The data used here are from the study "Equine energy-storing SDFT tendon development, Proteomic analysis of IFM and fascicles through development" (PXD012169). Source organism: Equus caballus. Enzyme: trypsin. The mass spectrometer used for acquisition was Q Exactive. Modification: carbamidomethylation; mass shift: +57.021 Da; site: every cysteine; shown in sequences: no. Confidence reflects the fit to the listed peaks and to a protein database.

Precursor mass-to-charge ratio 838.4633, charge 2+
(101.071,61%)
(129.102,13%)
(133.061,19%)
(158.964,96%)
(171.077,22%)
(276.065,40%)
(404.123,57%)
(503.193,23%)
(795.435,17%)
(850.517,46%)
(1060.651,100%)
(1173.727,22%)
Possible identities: {"DCQVLPLPPGLPLTR": "90%"}
Mods: only the fixed ones
Elemental formula: C75H126N20O21S
Calculated mass: 1674.9127 Da
Explained intensity: 68%
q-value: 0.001
Protein match: Laminin subunit alpha-5 (LAMA5, F7BXV9)
Species: Equus caballus
Measured neutral mass: 1674.912 Da
Order not shown by the fragments: D1-C2, P6-L7, P8-R15
Peak labels: {"y8": 850.517, "y10": 1060.651, "y11": 1173.727, "b2": 276.065, "b3": 404.123, "b4": 503.193, "imm(Q)": 101.071}